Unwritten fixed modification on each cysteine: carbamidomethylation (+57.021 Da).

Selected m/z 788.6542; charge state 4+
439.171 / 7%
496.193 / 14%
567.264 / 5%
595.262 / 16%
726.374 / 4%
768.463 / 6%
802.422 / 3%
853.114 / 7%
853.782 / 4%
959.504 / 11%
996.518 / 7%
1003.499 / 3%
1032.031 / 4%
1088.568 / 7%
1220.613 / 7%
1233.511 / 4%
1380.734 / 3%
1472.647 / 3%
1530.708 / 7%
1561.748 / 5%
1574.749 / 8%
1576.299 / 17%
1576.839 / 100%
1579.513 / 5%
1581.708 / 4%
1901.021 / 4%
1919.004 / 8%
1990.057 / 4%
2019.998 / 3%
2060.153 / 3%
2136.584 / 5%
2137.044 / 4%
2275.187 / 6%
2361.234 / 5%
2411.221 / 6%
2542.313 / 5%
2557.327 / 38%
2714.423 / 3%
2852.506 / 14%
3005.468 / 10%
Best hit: DWHGVPGQVDAAMAGRIYISGMAPRPSLAK (0.90)
PTMs: none; Chemical formula: C139H219N41O39S2; Calculated monoisotopic mass: 3150.5855 Da; Precursor error: +0.7 ppm; Cleavages seen: 9 of 29; From protein: Vitronectin (VTN, P04004); Location: 338-367; Stretches of unproven order: D1-H3, P6-Q8, D10-A11, M13-A23, P24-A29
Ions assigned: 439.171 b3, 496.193 b4, 567.264 a5, 595.262 b5, 768.463 y7, 853.114 y25 3+, 1088.568 y21 2+, 1576.299 precursor 2+, 1901.021 y18-H2O, 1919.004 y18, 1990.057 y19, 2019.998 b19-H2O, 2275.187 y22, 2557.327 y25, 3005.468 b29

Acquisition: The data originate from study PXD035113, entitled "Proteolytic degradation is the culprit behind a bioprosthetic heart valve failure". The material is from Homo sapiens. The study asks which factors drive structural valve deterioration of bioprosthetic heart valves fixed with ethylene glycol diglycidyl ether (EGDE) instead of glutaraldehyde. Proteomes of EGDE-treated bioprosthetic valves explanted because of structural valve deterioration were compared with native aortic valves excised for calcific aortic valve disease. The digesting enzyme was trypsin. Recorded on maXis.